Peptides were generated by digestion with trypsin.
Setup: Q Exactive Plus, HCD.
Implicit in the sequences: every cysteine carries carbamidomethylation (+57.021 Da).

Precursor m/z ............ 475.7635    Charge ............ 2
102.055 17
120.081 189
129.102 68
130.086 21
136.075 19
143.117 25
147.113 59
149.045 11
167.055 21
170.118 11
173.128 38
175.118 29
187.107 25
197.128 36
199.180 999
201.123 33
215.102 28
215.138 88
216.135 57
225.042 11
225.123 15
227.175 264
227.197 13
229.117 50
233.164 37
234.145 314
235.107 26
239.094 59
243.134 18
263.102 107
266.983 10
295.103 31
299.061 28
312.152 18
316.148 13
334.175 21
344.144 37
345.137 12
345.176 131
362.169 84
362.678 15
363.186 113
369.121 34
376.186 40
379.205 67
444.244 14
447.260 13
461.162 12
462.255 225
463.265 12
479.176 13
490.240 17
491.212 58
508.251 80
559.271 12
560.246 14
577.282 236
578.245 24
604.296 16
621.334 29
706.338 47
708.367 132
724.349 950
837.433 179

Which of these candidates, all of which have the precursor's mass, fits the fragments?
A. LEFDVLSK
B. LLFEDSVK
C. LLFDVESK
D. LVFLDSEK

Option C: LLFDVESK. b and y ions matched to peaks: 5 for A, 6 for B, 9 for C and 3 for D.

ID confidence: 0.99
Annotation:
199.18,a2
724.35,y6
234.15,y2
227.18,b2
577.28,y5
462.26,y4
120.08,Imm-F
837.43,y7
345.18,y3-H2O
363.19,y3
263.10,int(FD)
362.17,int(FDV)
129.10,y1-H2O
147.11,y1
491.21,int(FDVE)
216.14,y2-H2O
229.12,int(VE)
706.34,y6-H2O
376.19,int(LFD)
344.14,int(DVE)
201.12,int(VE-CO)
215.10,int(DV)
235.11,int(FD-CO)
187.11,int(DV-CO)
130.09,y1-NH3
102.06,Imm-E
362.68,y6^2
444.24,y4-H2O
316.15,int(VES)
559.27,y5-H2O